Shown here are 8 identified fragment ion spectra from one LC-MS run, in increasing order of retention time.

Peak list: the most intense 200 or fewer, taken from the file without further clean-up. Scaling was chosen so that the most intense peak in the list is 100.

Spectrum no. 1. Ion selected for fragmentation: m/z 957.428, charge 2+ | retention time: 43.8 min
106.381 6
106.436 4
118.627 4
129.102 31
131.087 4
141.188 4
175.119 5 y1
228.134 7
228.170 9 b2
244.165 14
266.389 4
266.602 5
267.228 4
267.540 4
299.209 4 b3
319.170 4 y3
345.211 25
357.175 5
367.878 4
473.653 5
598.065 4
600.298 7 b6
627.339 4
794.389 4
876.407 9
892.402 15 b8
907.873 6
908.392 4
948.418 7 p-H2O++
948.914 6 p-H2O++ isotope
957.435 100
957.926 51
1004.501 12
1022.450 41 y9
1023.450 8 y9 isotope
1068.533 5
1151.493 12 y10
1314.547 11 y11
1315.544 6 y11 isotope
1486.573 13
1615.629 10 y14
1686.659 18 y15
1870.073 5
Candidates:
#1 VKAEGDYEPQDYAEGSR - good

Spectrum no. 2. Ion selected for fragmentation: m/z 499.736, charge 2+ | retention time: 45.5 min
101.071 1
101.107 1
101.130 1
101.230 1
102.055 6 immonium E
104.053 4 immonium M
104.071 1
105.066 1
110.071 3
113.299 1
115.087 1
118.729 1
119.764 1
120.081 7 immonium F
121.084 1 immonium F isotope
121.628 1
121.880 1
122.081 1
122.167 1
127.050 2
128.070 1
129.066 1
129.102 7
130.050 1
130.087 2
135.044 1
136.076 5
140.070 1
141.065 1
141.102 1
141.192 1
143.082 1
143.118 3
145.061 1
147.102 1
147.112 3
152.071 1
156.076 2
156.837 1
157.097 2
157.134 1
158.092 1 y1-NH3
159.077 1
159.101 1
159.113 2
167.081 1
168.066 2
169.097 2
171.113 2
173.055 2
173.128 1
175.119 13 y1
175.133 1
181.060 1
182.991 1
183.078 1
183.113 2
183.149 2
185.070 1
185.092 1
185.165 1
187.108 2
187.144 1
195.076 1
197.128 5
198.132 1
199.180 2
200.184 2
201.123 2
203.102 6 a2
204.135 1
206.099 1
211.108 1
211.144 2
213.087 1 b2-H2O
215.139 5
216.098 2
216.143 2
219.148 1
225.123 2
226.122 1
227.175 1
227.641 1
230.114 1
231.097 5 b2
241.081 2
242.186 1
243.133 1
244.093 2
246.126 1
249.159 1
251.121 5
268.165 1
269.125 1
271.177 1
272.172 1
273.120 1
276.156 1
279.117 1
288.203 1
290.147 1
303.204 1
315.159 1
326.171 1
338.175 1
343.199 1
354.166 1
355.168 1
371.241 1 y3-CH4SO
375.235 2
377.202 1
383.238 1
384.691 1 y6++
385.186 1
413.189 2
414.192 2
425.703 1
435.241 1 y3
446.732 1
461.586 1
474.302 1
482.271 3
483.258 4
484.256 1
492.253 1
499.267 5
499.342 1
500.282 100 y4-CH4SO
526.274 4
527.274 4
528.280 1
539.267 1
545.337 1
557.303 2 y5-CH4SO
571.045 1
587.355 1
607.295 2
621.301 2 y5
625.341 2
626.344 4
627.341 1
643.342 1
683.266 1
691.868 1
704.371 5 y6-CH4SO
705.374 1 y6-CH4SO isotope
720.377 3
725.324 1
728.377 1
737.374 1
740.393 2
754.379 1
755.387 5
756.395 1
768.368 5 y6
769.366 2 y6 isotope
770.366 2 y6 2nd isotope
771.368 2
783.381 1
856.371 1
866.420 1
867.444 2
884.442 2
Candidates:
#1 TEFGELM[+15.9949]R - good

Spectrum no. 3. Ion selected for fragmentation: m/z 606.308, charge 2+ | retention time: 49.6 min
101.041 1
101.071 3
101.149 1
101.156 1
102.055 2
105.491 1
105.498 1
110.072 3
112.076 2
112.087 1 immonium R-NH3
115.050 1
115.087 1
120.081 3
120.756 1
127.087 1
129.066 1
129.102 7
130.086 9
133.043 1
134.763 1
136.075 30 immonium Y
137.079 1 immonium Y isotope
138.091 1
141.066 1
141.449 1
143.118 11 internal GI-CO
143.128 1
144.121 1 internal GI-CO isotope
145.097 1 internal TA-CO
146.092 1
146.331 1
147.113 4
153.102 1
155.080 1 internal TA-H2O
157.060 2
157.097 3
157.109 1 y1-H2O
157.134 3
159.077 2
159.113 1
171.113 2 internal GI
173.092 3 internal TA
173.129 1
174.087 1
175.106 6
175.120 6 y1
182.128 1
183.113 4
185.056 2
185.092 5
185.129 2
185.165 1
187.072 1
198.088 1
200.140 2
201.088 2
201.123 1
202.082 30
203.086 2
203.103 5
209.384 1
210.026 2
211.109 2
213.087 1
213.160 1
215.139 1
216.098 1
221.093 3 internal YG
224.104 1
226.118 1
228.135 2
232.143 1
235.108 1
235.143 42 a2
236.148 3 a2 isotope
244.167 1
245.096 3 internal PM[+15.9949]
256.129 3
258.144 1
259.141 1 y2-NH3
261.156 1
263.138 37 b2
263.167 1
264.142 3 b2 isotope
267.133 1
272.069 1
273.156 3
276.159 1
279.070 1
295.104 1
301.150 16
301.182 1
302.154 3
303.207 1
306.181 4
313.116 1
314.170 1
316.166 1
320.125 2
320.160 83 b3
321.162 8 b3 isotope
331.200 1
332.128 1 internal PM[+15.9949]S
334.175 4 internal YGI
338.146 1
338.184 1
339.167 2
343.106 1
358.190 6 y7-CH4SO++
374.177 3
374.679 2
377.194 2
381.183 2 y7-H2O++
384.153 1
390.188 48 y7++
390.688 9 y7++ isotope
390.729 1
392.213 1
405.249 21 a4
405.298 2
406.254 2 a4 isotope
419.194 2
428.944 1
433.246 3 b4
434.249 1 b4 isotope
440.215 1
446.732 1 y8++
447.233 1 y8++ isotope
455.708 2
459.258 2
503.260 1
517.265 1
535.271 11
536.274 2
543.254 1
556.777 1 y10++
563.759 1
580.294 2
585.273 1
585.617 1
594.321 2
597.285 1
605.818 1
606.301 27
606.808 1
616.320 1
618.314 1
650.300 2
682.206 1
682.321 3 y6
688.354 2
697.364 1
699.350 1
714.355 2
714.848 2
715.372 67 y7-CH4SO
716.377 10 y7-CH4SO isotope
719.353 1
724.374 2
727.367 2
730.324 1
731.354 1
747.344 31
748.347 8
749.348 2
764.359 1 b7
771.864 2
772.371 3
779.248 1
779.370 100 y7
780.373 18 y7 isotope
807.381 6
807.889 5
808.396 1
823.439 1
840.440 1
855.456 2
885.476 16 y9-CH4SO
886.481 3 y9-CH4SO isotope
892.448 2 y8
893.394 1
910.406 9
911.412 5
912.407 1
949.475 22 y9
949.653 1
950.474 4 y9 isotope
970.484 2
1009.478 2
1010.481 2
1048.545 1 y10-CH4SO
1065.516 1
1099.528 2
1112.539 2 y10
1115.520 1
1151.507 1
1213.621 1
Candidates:
#1 VYGIPM[+15.9949]STATR - firm

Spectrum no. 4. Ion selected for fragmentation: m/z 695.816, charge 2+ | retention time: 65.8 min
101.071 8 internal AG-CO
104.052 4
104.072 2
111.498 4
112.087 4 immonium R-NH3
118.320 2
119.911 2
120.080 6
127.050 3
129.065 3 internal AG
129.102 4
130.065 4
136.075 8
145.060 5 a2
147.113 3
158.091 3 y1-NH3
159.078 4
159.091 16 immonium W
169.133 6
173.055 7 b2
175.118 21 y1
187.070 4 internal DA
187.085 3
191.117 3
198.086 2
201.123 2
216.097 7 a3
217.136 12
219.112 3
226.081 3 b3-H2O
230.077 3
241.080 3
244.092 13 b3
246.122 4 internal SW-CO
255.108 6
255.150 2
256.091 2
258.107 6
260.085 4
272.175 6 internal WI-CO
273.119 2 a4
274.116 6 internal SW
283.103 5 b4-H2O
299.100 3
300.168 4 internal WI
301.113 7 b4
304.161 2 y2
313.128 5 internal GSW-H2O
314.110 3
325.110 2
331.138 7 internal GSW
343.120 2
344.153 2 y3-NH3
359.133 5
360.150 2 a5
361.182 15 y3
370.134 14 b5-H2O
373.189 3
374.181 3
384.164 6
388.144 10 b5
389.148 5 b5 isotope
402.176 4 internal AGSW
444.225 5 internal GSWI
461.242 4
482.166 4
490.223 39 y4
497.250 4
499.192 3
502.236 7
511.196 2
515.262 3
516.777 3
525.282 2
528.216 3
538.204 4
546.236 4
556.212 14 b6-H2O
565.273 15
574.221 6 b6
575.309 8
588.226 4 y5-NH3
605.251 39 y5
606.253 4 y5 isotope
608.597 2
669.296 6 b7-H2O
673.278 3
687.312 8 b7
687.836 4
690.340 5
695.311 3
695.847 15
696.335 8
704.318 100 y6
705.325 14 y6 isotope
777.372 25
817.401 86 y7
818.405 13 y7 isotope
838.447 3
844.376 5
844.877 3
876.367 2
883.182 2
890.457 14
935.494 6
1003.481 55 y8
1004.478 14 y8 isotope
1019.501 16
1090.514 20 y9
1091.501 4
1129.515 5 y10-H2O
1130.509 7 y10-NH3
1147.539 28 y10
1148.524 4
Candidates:
#1 GDAGSWIVDEGER - firm
Further peaks fit a co-eluting peptide: LMQELSDTGLER, 2+, precursor 696.34. Ions: 373.189 b3 | 575.309 y5 | 690.340 y6 | 777.372 y7 | 890.457 y8 | 1019.501 y9

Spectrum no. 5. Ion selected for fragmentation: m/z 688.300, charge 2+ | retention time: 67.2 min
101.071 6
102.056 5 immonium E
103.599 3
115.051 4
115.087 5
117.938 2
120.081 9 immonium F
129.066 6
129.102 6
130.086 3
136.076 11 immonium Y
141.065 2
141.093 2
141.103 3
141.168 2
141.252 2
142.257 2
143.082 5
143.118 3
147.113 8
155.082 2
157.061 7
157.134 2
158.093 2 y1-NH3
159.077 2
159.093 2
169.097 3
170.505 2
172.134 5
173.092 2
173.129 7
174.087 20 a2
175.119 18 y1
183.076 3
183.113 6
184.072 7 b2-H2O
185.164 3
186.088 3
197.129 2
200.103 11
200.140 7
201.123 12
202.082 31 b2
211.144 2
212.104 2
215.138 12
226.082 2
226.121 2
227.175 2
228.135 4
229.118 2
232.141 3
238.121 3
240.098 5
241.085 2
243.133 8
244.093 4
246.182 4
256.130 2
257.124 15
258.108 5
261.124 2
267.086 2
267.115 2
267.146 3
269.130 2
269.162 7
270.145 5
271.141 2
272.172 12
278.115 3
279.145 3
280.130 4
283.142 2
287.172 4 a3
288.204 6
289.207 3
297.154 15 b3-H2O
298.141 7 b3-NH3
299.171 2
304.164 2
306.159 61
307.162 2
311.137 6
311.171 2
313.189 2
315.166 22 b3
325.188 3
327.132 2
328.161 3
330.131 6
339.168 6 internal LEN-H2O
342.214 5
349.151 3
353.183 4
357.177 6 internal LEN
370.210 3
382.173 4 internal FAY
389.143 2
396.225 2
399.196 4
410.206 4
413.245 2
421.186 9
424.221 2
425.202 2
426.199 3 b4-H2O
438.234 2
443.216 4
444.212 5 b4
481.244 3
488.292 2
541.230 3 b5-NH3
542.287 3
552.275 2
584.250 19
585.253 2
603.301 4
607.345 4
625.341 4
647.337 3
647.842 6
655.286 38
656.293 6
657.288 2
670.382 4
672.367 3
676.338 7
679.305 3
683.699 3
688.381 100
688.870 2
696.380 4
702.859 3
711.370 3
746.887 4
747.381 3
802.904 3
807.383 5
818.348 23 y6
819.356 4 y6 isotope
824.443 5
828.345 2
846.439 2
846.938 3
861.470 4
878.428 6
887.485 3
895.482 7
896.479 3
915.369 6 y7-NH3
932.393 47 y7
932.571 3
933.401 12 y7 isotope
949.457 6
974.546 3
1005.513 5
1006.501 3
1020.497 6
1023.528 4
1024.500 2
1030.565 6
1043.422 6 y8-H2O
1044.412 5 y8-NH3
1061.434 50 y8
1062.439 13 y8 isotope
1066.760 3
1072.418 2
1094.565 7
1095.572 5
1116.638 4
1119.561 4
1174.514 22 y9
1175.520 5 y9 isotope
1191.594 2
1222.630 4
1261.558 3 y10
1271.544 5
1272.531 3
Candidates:
#1 NSLENFAYDM[+15.9949]R - firm

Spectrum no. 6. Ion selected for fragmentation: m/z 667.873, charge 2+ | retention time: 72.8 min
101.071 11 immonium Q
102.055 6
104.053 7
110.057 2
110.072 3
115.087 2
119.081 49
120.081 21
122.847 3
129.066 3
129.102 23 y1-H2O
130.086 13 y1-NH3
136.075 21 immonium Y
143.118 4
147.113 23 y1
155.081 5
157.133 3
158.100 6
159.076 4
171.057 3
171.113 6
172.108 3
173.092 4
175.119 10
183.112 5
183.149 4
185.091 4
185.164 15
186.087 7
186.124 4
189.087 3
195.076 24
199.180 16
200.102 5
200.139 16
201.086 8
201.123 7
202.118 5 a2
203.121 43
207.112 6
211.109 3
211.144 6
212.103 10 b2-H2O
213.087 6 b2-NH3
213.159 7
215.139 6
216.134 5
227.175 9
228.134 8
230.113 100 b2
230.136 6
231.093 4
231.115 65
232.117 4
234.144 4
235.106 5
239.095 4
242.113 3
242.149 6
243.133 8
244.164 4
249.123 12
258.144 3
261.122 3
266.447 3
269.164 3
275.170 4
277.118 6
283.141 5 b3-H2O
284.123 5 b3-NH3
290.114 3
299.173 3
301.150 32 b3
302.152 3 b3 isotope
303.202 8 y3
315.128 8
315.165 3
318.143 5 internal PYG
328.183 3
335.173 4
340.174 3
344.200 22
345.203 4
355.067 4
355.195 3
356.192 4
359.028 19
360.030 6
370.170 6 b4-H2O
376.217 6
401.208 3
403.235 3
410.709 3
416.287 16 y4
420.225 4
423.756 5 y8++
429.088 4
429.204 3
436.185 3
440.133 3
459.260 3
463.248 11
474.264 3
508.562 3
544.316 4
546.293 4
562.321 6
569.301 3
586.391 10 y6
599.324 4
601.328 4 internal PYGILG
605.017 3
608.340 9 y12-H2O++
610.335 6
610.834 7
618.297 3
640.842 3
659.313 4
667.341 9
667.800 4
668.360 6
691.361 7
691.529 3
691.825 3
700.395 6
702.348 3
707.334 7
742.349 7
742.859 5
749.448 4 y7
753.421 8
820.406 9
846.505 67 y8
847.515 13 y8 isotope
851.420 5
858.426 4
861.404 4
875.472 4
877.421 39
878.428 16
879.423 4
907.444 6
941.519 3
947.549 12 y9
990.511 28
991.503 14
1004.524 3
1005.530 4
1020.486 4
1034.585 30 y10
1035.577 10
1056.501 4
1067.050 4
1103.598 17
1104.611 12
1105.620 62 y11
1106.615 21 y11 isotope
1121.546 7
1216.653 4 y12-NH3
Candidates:
#1 TQASTPYGILGVK - firm

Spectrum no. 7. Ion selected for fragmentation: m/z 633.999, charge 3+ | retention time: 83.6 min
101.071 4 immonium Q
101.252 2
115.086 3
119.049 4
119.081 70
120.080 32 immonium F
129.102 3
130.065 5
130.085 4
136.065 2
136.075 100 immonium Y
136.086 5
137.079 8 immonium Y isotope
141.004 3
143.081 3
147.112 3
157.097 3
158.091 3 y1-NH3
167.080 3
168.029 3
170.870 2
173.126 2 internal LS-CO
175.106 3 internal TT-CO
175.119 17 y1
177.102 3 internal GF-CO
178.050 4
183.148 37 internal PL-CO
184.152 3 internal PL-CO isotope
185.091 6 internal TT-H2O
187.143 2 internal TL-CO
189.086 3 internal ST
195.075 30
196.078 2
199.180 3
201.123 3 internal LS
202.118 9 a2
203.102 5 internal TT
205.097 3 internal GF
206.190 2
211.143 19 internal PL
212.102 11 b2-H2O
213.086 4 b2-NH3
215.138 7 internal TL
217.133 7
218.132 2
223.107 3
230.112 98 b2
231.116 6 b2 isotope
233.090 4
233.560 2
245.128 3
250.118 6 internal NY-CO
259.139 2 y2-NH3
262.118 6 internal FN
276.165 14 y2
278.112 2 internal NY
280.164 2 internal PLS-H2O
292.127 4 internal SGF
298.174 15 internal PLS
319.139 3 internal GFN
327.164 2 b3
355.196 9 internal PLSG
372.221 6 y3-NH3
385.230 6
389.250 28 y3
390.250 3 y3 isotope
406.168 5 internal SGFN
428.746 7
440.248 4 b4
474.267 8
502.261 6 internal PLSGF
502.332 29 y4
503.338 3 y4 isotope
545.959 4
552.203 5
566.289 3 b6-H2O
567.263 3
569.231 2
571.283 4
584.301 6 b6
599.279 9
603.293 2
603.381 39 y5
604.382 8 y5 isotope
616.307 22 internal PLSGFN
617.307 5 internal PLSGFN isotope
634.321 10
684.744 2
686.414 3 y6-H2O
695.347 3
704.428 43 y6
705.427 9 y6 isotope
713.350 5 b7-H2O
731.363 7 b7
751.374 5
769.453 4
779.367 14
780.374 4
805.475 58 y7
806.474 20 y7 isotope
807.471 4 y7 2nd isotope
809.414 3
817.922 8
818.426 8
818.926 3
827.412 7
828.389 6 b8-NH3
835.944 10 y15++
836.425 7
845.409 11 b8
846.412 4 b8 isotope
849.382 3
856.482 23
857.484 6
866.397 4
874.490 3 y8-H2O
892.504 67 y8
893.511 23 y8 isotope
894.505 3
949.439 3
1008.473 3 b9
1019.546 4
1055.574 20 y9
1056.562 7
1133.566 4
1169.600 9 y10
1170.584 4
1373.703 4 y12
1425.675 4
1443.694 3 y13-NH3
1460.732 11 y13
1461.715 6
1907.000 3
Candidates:
#1 TQPLSGFNYSTTTLLTR - firm

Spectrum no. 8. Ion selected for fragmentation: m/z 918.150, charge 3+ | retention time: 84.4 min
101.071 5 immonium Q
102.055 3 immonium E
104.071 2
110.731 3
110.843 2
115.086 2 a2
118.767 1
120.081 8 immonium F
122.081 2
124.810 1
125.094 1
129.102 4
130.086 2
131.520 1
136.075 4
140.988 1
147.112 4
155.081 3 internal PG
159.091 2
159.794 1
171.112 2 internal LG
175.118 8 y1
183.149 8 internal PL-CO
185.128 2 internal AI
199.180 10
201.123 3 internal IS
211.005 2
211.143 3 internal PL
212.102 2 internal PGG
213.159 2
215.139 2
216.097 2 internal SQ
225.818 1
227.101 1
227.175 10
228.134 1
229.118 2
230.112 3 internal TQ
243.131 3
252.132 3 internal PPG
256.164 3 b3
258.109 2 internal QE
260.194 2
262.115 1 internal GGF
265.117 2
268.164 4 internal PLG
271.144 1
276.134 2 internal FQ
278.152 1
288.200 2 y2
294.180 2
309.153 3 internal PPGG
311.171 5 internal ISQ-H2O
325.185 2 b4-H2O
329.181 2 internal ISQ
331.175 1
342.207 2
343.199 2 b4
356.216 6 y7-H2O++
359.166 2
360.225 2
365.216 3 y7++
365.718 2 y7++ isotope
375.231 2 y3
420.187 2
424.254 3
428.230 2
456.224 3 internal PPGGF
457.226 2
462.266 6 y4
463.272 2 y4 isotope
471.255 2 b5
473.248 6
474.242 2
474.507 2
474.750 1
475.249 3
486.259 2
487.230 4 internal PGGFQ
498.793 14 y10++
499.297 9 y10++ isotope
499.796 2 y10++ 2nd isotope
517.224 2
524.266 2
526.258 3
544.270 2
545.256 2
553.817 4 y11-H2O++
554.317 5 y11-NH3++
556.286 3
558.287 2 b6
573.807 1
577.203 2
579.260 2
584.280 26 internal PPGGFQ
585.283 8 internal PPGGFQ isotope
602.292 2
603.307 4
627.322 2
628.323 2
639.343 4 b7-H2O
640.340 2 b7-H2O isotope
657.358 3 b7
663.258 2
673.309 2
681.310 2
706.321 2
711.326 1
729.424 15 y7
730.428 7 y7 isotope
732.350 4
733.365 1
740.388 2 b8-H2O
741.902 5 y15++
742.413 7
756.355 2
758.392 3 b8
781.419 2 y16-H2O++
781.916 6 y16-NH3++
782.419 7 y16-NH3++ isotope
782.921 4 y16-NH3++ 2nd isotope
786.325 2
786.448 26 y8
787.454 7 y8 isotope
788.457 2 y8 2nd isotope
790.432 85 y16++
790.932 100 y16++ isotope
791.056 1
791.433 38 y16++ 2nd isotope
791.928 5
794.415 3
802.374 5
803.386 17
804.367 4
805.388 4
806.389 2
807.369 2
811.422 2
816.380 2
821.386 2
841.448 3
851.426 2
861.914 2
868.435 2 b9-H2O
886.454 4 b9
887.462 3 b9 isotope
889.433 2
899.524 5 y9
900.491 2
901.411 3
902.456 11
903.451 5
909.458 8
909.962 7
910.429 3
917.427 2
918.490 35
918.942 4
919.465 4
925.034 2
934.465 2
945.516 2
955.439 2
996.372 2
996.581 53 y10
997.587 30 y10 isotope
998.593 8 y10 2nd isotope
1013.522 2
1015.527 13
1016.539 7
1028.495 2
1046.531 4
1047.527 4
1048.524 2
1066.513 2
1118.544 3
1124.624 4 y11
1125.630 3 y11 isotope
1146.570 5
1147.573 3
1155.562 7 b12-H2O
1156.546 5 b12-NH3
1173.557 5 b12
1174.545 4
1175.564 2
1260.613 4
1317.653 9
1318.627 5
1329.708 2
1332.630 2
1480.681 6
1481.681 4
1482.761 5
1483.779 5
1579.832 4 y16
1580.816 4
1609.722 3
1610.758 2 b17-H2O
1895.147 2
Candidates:
#1 AAISQSVTQEGTPPGGFQPLGPGLSSIR - firm

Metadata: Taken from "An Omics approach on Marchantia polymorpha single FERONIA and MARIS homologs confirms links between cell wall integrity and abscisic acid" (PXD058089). The sample was prepared from Marchantia polymorpha. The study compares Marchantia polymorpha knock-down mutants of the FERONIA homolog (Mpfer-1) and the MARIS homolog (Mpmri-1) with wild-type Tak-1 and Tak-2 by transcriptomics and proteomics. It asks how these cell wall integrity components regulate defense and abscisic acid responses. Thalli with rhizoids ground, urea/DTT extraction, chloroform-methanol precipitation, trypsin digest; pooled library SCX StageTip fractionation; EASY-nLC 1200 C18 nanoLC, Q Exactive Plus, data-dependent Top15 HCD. Conditions of this sample: run type: fraction series; material: thallus with rhizoids; pooled conditions: Tak-1, Tak-2, Mpfer-1, Mpmri-1; extract: strong cation exchange fractionation; fraction: SCX fraction 6. Protease: trypsin. Instrument and fragmentation method: Q Exactive Plus, HCD.